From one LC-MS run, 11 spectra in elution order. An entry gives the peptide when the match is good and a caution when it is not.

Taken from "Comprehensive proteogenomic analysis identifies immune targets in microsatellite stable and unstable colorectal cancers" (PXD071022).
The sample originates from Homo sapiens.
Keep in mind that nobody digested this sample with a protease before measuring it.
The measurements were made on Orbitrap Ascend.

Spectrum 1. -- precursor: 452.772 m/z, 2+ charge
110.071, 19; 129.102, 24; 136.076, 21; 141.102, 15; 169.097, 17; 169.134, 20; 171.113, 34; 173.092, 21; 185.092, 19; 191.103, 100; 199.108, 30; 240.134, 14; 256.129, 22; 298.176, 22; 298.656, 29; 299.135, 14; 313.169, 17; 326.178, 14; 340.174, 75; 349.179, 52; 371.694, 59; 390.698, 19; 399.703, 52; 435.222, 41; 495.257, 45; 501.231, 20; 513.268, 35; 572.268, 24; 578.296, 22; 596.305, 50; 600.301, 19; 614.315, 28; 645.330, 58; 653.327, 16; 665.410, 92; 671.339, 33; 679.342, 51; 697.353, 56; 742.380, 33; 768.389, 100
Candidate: none found
Neutral mass: 903.529 Da

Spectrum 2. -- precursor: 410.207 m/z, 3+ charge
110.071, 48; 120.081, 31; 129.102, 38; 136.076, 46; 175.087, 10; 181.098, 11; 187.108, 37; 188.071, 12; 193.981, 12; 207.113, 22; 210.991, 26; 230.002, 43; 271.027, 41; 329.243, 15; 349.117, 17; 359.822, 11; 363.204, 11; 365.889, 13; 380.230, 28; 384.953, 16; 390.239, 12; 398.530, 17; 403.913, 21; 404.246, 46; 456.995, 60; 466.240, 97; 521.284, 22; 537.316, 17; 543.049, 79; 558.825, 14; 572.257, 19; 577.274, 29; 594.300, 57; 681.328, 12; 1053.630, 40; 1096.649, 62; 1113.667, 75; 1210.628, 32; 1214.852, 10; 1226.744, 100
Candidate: KSFQGSQGRAY
Reliability: very likely, 90%
Calculated monoisotopic mass: 1227.5996 Da
Neutral mass: 1227.599 Da
Peak assignments:
mz,ion
466.240,y4
594.300,y5 +Q
681.328,y6 +S
363.204,b3 +KSF
577.274,y5-NH3
120.081,imm. F
136.076,imm. Y

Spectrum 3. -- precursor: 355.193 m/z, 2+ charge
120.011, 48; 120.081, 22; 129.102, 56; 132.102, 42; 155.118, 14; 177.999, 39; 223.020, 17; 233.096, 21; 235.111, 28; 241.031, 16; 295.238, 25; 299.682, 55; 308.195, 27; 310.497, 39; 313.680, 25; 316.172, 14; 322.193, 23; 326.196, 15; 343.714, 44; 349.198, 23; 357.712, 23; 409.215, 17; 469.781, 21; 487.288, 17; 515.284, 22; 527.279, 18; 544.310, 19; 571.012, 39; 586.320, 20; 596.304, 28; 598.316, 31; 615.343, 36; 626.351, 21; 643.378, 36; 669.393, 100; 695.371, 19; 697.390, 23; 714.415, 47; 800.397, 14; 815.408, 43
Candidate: not identified
Neutral mass: 708.371 Da

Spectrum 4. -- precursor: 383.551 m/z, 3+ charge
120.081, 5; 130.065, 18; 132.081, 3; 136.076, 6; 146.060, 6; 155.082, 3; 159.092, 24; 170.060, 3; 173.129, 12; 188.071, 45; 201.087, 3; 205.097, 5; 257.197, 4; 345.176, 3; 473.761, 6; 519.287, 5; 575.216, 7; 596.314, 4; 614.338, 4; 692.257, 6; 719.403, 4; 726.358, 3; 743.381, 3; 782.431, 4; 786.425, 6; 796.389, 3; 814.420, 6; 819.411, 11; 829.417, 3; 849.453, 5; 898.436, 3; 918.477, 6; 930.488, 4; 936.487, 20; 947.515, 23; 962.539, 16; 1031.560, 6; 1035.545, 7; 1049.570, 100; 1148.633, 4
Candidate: VSSRTVGSRSL
Reliability: likely, 80%
Neutral mass: 1147.631 Da
Peak assignments:
mz,ion
519.287,y5
719.403,y7 +TV
962.539,y9 +SR
1049.570,y10 +S
1031.560,y10-H2O
1148.633,p
345.176,int TVGS

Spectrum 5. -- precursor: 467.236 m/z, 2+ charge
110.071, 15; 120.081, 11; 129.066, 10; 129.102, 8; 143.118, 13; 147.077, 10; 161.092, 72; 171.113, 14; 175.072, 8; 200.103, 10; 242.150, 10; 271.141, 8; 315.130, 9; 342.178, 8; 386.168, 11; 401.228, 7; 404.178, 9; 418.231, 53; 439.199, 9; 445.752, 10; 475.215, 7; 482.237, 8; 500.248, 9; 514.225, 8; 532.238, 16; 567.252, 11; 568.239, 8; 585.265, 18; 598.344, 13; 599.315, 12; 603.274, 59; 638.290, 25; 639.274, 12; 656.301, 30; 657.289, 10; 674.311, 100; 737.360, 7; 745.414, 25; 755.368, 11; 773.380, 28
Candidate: SSSAAQAAVAA
Reliability: near certain, 98%
Calculated monoisotopic mass: 932.4563 Da
Protein: Pumilio homolog 1 (PUM1, Q14671)
Neutral mass: 932.457 Da
Peak assignments:
mz,ion
161.092,y2 +AA
175.072,b2 +SS
404.178,b5 +SAA
532.238,b6 +Q
603.274,b7 +A
674.311,b8 +A
773.380,b9 +V
242.150,y3-H2O
315.130,b4-H2O
386.168,b5-H2O
514.225,b6-H2O
585.265,b7-H2O
656.301,b8-H2O
657.289,b8-NH3
755.368,b9-H2O
147.077,a2
143.118,int AV-CO
171.113,int AV
200.103,int AQ
271.141,int AAQ
342.178,int AAQA

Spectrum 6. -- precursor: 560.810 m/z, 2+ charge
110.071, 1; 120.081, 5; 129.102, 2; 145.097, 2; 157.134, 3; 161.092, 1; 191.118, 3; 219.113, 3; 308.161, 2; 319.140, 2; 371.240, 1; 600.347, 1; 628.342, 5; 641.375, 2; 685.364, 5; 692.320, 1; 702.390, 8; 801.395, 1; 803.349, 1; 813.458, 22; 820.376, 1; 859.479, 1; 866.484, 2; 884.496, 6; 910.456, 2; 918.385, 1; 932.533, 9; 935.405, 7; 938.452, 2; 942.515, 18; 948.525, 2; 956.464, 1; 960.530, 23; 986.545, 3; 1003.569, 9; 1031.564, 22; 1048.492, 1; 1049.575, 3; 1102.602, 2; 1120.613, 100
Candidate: ATNKERLFAA
Reliability: very likely, 85%
Calculated monoisotopic mass: 1119.6037 Da
Protein: Retinoic acid receptor gamma (RARG, P13631)
Neutral mass: 1119.605 Da
Peak assignments:
mz,ion
161.092,y2 +AA
308.161,y3 +F
948.525,y8
1049.575,y9 +T
813.458,b7
960.530,b8 +F
1031.564,b9 +A
942.515,b8-H2O
145.097,a2
932.533,a8
1003.569,a9
1120.613,p
120.081,imm. F
Probable co-eluting peptide: ALDQNKMHY, charge 2, m/z 560.27; its peaks: y2 319.140, y5 692.320, b7 801.395, y6 820.376, y7 935.405, b8 938.452, y8 1048.492

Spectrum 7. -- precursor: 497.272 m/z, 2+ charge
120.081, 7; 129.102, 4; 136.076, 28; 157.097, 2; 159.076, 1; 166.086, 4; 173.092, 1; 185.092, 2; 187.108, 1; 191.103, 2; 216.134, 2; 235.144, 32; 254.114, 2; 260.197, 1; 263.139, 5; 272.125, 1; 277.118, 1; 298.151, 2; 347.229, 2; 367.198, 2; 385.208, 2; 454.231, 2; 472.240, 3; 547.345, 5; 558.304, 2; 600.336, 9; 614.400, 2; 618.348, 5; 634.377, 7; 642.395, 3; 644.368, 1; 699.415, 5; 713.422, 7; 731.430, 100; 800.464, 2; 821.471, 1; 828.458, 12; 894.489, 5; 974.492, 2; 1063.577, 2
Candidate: VTRVSVGEF
Reliability: likely, 70%
Neutral mass: 992.529 Da
Peak assignments:
mz,ion
166.086,y1 +F
642.395,b6
699.415,b7 +G
828.458,b8 +E
277.118,y2-H2O
614.400,a6
800.464,a8
120.081,imm. F
Probable co-eluting peptide: VYPSSLSKI, charge 2, m/z 497.28; its peaks: y2 260.197, b2 263.139, y3 347.229, y5 547.345, y6 634.377, y7 731.430, y8 894.489

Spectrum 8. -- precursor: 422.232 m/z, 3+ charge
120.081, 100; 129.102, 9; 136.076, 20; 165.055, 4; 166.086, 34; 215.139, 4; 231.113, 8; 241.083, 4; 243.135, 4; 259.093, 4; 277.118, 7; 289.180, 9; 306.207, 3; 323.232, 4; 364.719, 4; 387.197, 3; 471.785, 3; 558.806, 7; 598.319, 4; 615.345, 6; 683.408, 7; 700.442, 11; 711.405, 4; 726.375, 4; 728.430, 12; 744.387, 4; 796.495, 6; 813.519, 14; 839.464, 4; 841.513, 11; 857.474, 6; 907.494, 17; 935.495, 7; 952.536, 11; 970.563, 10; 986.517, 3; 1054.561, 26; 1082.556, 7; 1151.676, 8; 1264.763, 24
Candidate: KTKEQILEEF
Reliability: very likely, 95%
Calculated monoisotopic mass: 1263.6711 Da
Protein: Heterogeneous nuclear ribonucleoprotein Q (SYNCRIP, O60506)
Neutral mass: 1263.674 Da
Peak assignments:
mz,ion
166.086,y1 +F
615.345,b5
728.430,b6 +I
364.719,b6²⁺
841.513,b7 +L
970.563,b8 +E
277.118,y2-H2O
598.319,b5-NH3
711.405,b6-NH3
813.519,a7
215.139,int LE-CO
241.083,int EE-H2O
243.135,int LE
259.093,int EE
120.081,imm. F

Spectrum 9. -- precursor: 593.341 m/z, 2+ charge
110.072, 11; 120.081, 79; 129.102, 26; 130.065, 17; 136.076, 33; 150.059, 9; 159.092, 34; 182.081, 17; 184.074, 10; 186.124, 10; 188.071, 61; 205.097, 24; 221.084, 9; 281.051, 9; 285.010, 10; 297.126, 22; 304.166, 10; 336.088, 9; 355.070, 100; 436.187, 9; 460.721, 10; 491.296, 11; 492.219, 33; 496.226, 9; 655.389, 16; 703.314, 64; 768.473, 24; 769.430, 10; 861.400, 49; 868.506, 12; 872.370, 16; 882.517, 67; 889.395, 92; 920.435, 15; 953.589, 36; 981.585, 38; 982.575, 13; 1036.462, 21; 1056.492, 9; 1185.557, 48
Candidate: ISNRALINVW
Reliability: very likely, 90%
Calculated monoisotopic mass: 1184.6666 Da
Protein: Sorting nexin-29 (SNX29, Q8TEQ0)
Neutral mass: 1184.667 Da
Peak assignments:
mz,ion
205.097,y1 +W
304.166,y2 +V
655.389,b6
768.473,b7 +I
882.517,b8 +N
981.585,b9 +V
491.296,b9²⁺
953.589,a9
159.092,imm. W

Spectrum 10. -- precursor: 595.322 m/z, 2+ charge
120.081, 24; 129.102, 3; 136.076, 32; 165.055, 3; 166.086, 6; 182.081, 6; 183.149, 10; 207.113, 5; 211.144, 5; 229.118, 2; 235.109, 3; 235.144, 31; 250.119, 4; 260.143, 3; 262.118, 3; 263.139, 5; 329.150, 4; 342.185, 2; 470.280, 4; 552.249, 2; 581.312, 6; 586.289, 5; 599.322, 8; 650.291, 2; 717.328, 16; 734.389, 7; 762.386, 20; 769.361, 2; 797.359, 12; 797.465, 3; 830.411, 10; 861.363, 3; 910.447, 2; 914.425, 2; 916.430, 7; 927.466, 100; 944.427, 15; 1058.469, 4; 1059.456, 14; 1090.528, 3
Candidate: not identified
Neutral mass: 1188.629 Da
Part of the spectrum fits: VYPLMKEYF, charge 2, m/z 595.30; its peaks: y1 166.086, b2 263.139, y2 329.150, y4 586.289, y5 717.328, y6 830.411, y7 927.466, y8 1090.528

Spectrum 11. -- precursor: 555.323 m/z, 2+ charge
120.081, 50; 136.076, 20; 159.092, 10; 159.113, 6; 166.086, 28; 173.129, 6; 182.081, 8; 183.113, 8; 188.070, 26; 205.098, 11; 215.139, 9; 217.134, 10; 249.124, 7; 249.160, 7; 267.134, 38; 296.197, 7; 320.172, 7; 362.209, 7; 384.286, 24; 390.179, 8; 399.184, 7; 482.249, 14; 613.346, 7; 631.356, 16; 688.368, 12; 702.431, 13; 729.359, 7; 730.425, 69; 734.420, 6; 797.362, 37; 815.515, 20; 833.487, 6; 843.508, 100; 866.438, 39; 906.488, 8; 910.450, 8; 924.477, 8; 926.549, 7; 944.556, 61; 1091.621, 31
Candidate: YRPLTVLTF
Reliability: very likely, 90%
Calculated monoisotopic mass: 1108.6281 Da
Neutral mass: 1108.631 Da
Peak assignments:
mz,ion
166.086,y1 +F
267.134,y2 +T
320.172,b2 +YR
631.356,b5 +PLT
730.425,b6 +V
843.508,b7 +L
944.556,b8 +T
249.124,y2-H2O
362.209,y3-H2O
613.346,b5-H2O
926.549,b8-H2O
702.431,a6
815.515,a7
215.139,int LT
120.081,imm. F
136.076,imm. Y